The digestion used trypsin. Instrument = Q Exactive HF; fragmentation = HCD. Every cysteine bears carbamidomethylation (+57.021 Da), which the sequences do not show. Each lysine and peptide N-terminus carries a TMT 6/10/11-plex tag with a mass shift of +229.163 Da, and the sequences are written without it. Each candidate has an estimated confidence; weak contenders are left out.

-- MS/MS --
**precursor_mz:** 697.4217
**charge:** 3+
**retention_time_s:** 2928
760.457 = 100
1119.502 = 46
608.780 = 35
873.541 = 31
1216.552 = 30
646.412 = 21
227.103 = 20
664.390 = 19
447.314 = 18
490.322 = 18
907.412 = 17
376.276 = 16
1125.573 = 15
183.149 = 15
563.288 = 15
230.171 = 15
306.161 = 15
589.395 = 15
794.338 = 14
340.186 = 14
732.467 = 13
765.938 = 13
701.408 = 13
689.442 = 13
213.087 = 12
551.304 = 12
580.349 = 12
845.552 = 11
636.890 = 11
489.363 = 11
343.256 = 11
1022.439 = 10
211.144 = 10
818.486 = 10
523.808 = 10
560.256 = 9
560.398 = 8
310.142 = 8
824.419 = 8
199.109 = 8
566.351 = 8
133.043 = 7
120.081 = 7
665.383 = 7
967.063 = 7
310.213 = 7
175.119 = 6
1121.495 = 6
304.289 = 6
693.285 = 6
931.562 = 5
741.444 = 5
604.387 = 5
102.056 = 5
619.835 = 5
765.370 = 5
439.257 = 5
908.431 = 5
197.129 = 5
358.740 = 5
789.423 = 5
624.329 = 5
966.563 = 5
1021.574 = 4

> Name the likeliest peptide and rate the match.
KEWSGLLEELAK
Reliability: high

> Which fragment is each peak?
| m/z | ion |
|---|---|
| 102.056 | immonium E |
| 230.171 | whole tag |
| 358.740 | b2++ |
| 376.276 | y1 |
| 447.314 | y2 |
| 523.808 | b5++ |
| 560.398 | y3 |
| 580.349 | b6++ |
| 636.890 | b7++ |
| 689.442 | y4 |
| 701.408 | b8++ |
| 765.938 | b9++ |
| 818.486 | y5 |
| 931.562 | y6 |
Another precursor seems to contribute: LFVGNLPPDITEEEMR/3 at m/z 697.03, with y1 175.119, y2 306.161, b2 490.322, b3 589.395, b4 646.412, y5 693.285, b5 760.457, y6 794.338, b6 873.541, y9 1119.502, y10 1216.552